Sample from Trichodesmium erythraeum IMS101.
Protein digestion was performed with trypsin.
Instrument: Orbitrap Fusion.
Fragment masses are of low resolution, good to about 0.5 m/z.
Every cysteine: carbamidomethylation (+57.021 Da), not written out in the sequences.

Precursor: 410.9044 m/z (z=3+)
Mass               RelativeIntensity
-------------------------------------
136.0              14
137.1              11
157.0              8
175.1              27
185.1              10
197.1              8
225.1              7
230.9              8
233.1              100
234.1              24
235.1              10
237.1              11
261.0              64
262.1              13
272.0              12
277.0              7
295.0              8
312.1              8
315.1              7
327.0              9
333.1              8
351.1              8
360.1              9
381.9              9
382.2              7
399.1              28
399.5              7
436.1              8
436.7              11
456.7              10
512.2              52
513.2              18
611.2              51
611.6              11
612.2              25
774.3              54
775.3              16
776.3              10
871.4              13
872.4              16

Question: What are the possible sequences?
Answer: FLVPYVLSHR
Confidence in the match: 99%

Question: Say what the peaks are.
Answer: [(136.0, "Imm-Y"), (175.1, "y1"), (233.1, "a2"), (261.0, "b2"), (295.0, "y2-17"), (312.1, "y2"), (351.1, "b6-18(2+)"), (360.1, "b3"), (399.1, "y3"), (436.7, "y7(2+)"), (512.2, "y4"), (513.2, "y4 M+1"), (611.2, "y5"), (774.3, "y6"), (775.3, "y6 M+1"), (871.4, "y7")]

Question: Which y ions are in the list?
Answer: y1, y2, y3, y4, y5, y6 and y7.